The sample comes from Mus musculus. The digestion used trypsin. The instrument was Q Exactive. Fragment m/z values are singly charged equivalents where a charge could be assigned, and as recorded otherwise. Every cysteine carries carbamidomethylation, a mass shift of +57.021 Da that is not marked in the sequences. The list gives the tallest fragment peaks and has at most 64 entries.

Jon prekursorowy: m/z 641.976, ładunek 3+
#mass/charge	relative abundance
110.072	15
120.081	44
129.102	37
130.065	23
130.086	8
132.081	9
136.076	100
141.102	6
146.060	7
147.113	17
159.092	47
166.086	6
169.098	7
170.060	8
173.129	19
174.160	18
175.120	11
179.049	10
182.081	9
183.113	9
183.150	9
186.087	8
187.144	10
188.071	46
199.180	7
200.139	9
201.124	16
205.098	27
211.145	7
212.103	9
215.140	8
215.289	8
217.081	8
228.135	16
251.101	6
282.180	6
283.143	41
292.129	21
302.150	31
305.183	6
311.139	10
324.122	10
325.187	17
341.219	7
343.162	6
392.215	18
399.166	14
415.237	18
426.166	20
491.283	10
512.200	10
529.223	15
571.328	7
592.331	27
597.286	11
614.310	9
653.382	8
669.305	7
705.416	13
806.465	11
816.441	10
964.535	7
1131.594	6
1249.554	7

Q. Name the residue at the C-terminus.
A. Lysine [K].

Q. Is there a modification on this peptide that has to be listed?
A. No modification to report.

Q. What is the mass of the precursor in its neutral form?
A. The neutral mass is 1922.906 Da, from (m/z − 1.00728) × 3.

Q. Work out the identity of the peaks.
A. 147.11 is y1, 305.18 is y3, 392.22 is y4, 491.28 is y5, 592.33 is y6, 705.42 is y7, 806.47 is y8, 964.54 is y10, 311.14 is b2, 426.17 is b3, 129.10 is y1-H2O, 130.09 is y1-NH3, 200.14 is y2-H2O, 201.12 is y2-NH3, 1131.59 is y12-H2O, 283.14 is a2, 186.09 is int(GQ), 187.14 is int(TI-CO), 215.14 is int(TI), 120.08 is imm. F, 136.08 is imm. Y, 159.09 is imm. W

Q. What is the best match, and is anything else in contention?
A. YFDYWGQGTTITVSSAK (prob. 90%); YFDYWGQGTTLTVSSAK (prob. 10%)
The I/L forms fit the peaks equally well.

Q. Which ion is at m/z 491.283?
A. That peak, m/z 491.283, is y5: the last 5 residues (VSSAK), charge 1+.

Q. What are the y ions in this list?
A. y1, y3, y4, y5, y6, y7, y8 and y10.

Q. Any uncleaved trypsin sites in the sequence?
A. Zero missed sites.

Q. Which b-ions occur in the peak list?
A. b2 and b3.